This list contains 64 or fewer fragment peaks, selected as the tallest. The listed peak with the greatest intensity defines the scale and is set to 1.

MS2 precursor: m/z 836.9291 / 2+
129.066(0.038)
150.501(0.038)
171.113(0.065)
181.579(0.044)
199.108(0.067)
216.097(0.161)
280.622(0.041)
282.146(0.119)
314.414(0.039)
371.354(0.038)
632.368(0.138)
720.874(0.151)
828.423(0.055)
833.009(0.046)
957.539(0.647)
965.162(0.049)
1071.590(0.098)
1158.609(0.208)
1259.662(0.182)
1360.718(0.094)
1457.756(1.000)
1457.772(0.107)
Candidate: TNPTTSNPEVSIREK, probability 0.99
Molecular formula: C69H117N21O27
Monoisotopic mass: 1671.8428 Da
Cleavages seen: 7 of 14
Protein's organism: Arabidopsis thaliana
Precursor neutral mass: 1671.844 Da
Residues whose order the peaks leave open: T1-N2, P8-V10, S11-K15
Assigned peaks:
129.066(0.038) "unassigned"
150.501(0.038) "unassigned"
171.113(0.065) "internal PT-CO"
181.579(0.044) "unassigned"
199.108(0.067) "internal PT"
216.097(0.161) "b2+"
280.622(0.041) "unassigned"
282.146(0.119) "unassigned"
314.414(0.039) "unassigned"
371.354(0.038) "unassigned"
632.368(0.138) "y5+"
720.874(0.151) "y13-NH3++"
828.423(0.055) "p-NH3++"
833.009(0.046) "unassigned"
957.539(0.647) "y8+"
965.162(0.049) "unassigned"
1071.590(0.098) "y9+"
1158.609(0.208) "y10+"
1259.662(0.182) "y11+"
1360.718(0.094) "y12+"
1457.756(1.000) "y13+"
1457.772(0.107) "unassigned"

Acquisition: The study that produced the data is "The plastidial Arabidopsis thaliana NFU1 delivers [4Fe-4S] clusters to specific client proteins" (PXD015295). The sample analysed here came from Arabidopsis thaliana. The sample: material: seedlings; time: 14 days; extract: anti-GFP co-immunoprecipitate. Enzyme used for proteolysis: trypsin. Measured on Q Exactive. Peaks come from MaxQuant's processed lists, in which most multiply charged fragments are given as 1+.